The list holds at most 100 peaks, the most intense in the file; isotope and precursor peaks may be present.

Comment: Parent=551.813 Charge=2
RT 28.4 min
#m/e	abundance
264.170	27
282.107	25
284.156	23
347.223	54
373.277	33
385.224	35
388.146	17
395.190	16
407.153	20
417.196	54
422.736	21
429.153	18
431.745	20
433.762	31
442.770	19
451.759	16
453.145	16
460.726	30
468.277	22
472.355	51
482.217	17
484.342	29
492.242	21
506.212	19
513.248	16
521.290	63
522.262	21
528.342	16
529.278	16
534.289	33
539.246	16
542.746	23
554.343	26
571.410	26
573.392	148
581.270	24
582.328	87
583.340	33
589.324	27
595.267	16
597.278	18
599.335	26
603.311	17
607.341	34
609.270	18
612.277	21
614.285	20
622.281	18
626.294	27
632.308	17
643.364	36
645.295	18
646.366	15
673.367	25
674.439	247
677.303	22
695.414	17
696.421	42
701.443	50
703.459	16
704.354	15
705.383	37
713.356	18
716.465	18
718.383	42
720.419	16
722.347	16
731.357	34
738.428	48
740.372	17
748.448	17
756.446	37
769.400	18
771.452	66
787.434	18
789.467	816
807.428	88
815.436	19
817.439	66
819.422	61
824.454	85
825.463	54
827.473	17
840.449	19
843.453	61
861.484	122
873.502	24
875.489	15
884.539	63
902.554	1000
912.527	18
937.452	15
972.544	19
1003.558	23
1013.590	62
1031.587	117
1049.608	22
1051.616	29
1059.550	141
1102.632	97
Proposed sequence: AELDTTVLIK
Certainty: near certain
PTMs: none; Molecular formula: C49H87N11O17; Intensity explained: 52%; Cleavages seen: 8 of 9; Protein's organism: Periconia digitata; Neutral mass: 1101.611 Da
Identified fragments: 373.277: y3; 472.355: y4; 573.392: y5; 674.439: y6; 789.467: y7; 902.554: y8; 1031.587: y9; 843.453: b8; 771.452: y7-H2O; 884.539: y8-H2O; 442.770: y8-H2O++; 1013.590: y9-H2O; 1102.632: precursor; 417.196: int DTTV

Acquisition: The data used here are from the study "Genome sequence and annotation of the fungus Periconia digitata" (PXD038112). Origin (species): Periconia digitata. Conditions of this sample: strain: Y3 (CNCM I-4278); material: mycelium. Proteolysis: trypsin. Instrument | timsTOF Pro.